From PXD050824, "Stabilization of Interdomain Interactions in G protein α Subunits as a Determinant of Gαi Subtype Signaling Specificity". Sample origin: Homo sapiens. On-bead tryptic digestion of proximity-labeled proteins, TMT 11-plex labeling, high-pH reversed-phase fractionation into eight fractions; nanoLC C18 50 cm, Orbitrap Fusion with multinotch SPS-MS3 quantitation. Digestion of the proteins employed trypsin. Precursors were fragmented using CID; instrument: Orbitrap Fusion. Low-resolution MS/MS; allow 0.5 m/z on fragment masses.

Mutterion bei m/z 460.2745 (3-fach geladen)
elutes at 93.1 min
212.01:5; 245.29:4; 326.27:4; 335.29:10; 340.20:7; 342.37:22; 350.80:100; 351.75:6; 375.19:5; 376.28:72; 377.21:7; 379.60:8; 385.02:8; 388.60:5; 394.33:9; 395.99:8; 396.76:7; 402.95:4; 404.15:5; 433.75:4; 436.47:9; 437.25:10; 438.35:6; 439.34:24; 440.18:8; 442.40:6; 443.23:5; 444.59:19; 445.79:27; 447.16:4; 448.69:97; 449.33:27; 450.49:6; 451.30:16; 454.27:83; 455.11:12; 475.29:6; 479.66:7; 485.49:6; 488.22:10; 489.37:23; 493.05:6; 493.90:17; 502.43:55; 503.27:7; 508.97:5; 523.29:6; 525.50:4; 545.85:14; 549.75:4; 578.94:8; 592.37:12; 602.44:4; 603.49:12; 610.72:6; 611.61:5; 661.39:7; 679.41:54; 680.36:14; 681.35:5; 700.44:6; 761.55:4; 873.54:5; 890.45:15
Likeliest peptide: (+229.16)-TFNSPNLK(+229.16) (confidence 99%)
Formula: C57[13C]8H105N13[15N]2O17
Mass error: -0.4 ppm
Intensity explained: 53%
Bonds covered: 6 of 7
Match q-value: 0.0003
Taxon: Homo sapiens
Residues whose order the peaks leave open: T1-F2
Annotated peaks:
212.01:5 <n/a>; 245.29:4 <n/a>; 326.27:4 <n/a>; 335.29:10 <n/a>; 340.20:7 <b4^2+>; 342.37:22 <n/a>; 350.80:100 <y4^2+>; 351.75:6 <n/a>; 375.19:5 <n/a>; 376.28:72 <y1>; 377.21:7 <y1 iso1>; 379.60:8 <n/a>; 385.02:8 <n/a>; 388.60:5 <n/a>; 394.33:9 <y5^2+>; 395.99:8 <n/a>; 396.76:7 <n/a>; 402.95:4 <n/a>; 404.15:5 <n/a>; 433.75:4 <n/a>; 436.47:9 <n/a>; 437.25:10 <n/a>; 438.35:6 <n/a>; 439.34:24 <n/a>; 440.18:8 <n/a>; 442.40:6 <n/a>; 443.23:5 <n/a>; 444.59:19 <n/a>; 445.79:27 <b6^2+>; 447.16:4 <n/a>; 448.69:97 <n/a>; 449.33:27 <n/a>; 450.49:6 <n/a>; 451.30:16 <y6^2+>; 454.27:83 <p-H2O^3+>; 455.11:12 <n/a>; 475.29:6 <n/a>; 479.66:7 <n/a>; 485.49:6 <n/a>; 488.22:10 <n/a>; 489.37:23 <y2>; 493.05:6 <n/a>; 493.90:17 <n/a>; 502.43:55 <b7^2+>; 503.27:7 <n/a>; 508.97:5 <n/a>; 523.29:6 <n/a>; 525.50:4 <n/a>; 545.85:14 <n/a>; 549.75:4 <n/a>; 578.94:8 <n/a>; 592.37:12 <b3>; 602.44:4 <n/a>; 603.49:12 <y3>; 610.72:6 <n/a>; 611.61:5 <n/a>; 661.39:7 <b4-H2O>; 679.41:54 <b4>; 680.36:14 <b4 iso1>; 681.35:5 <n/a>; 700.44:6 <y4>; 761.55:4 <n/a>; 873.54:5 <n/a>; 890.45:15 <b6>